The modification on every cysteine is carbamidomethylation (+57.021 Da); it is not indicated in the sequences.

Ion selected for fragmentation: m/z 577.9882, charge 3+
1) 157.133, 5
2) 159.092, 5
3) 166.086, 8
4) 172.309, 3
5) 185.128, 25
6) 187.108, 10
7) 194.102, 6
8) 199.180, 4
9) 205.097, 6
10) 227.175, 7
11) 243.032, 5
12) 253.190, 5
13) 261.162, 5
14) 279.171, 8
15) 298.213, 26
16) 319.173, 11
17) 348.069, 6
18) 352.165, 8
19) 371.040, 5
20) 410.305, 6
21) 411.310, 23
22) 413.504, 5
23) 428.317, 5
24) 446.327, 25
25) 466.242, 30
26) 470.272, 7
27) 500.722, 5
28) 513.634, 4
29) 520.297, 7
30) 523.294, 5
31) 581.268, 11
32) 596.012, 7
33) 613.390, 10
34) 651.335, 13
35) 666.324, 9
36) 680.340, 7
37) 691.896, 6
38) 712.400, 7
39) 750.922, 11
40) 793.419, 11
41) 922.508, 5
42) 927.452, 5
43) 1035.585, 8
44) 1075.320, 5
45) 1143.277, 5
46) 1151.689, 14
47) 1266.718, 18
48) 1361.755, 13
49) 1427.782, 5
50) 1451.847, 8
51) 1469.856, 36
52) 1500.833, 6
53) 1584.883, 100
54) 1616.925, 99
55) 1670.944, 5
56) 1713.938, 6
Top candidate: DVREVIARIVDGSRF, probability 0.99
Modified residues: none | Chemical formula: C75H126N24O23 | Theoretical neutral mass: 1730.9428 Da | Intensity explained: 36% | Cleavages seen: 8 of 14 | Protein match: Probable methylcrotonoyl-CoA carboxylase beta chain, mitochondrial (mccc-2, P34385) | Location: 375-389 | Measured neutral mass: 1730.943 Da | Order not fixed by the main ion series: V2-R3, E4-I6, A7-R8, G12-R14
Explained peaks: 166.086 = y1, 187.108 = a2, 466.242 = y4, 470.272 = b8²⁺, 581.268 = y5, 680.340 = y6, 712.400 = b6, 750.922 = y13-NH3²⁺, 793.419 = y7, 922.508 = b8-NH3, 1151.689 = b10, 1266.718 = b11, 1361.755 = y12, 1500.833 = y13-NH3, 1616.925 = y14

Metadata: The biological source of the sample is Caenorhabditis elegans. Recorded for this sample: strain: syp-4::ha(ie29); gfp::cosa-1(meIs8); genotype: HA-tagged SYP-4, GFP-tagged COSA-1; material: meiotic nuclei from germline; time: young adult (48 hours after L1); medium: peptone-enriched nematode growth medium with E. coli OP50; treatment: bait: anti-HA antibody (SYP-4::HA); extract: anti-HA immunoprecipitation, in-gel digestion. The peptides come from proteins digested with chymotrypsin.